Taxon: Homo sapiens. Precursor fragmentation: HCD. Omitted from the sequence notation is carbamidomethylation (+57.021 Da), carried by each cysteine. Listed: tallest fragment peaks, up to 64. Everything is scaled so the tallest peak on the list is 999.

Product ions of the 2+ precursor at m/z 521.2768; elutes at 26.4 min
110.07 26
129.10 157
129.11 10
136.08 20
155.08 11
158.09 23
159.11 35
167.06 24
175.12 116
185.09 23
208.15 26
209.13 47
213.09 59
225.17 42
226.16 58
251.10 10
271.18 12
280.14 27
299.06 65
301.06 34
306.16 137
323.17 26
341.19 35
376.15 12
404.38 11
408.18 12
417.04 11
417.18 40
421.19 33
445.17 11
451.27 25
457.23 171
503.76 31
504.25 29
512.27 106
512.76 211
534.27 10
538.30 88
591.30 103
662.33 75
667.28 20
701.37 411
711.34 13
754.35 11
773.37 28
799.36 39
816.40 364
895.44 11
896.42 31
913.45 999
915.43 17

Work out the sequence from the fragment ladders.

At charge 2+, a precursor m/z of 521.2768 gives a neutral mass of 1040.539 Da.

Stepping through the y ions from the C-terminus, beginning from water plus a proton (19.018):
y1 175.12: +156.10 = R
y3 451.27: +276.15 = tentatively L/I + Y, order unknown
y4 538.30: +87.03 = S
y5 701.37: +163.07 = Y
y6 816.40: +115.03 = D
y7 913.45: +97.05 = P
Last y ion to MH+: 128.10 = K

The b ions, taken from the N-terminus, build up from a proton (1.007):
b2 226.16: +225.15 = tentatively K + P, order unknown
b3 341.19: +115.03 = D
b4 504.25: +163.06 = Y
b6 754.35: +250.10 = tentatively S + Y, order unknown
From the final b ion to the full peptide (MH+, water subtracted): 269.19 = tentatively L/I + R, order unknown

From b 754.35, y 451.27 and the neutral mass: 163.07 = Y
From b 754.35, y 175.12 and the neutral mass: 113.08 = L/I

The peptide matched here is KPDYSYLR; its mass is calculated as 1040.529 Da. The steps do not tell L from I, so the letters chosen there are not shown by the ladders.

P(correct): 0.99
Assigned peaks: 136.08: imm Y, 158.09: y1-NH3, 175.12: y1, 185.09: int. PD-CO, 208.15: b2-H2O, 209.13: b2-NH3, 213.09: int. PD, 226.16: b2, 251.10: int. YS, 271.18: y2-NH3, 323.17: b3-H2O, 341.19: b3, 376.15: int. PDY, 451.27: y3, 457.23: y7++, 504.25: b4, 512.27: precursor-H2O++, 512.76: precursor-NH3++, 538.30: y4, 701.37: y5, 754.35: b6, 799.36: y6-NH3, 816.40: y6, 895.44: y7-H2O, 896.42: y7-NH3, 913.45: y7